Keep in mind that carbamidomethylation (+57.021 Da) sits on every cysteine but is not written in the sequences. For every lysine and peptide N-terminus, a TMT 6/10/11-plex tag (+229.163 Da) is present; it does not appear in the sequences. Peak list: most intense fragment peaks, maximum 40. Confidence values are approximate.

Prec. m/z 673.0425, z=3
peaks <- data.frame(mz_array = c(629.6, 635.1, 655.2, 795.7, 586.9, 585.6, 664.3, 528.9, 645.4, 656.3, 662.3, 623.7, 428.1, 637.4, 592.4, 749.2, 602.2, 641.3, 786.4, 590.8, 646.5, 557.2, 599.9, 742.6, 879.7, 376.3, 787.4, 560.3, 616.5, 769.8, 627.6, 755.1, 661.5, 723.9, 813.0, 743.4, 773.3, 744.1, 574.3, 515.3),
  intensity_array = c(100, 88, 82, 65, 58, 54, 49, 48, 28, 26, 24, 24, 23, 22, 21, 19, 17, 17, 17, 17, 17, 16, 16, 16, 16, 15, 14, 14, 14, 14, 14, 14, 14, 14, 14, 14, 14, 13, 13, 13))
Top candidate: ISALQSAGVIVSM[Oxidation]SPAQL
Conf.: good, 90%
Modifications: oxidation on M13
Monoisotopic mass: 2016.1128 Da
Matched intensity: 32%
Cleavages seen: 7 of 17
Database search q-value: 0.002
From protein: Succinate--CoA ligase [ADP/GDP-forming] subunit alpha, mitochondrial (Suclg1, P13086)
Precursor neutral mass: 2016.106 Da
Specificity: one end was not made by the enzyme
Order taken from the database: I1-V9, P15-A16, Q17-L18
Fragment ions: 428.1 = y_4, 515.3 = y_5, 662.3 = y_6, 749.2 = y_7, 528.9 = b_9^2, 585.6 = b_10^2, 635.1 = b_11^2, 795.7 = b_14^2, 879.7 = b_16^2

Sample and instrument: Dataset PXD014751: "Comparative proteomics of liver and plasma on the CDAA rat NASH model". The sample is from Rattus norvegicus. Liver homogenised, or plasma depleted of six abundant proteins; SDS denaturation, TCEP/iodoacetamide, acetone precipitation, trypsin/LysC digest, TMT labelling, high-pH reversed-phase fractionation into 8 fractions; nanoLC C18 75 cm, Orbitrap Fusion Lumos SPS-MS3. Peptides were generated by digestion with trypsin. The mass spectrometer used was Orbitrap Fusion Lumos, with CID as the fragmentation method. MS2 resolution: low (0.5 m/z tolerance).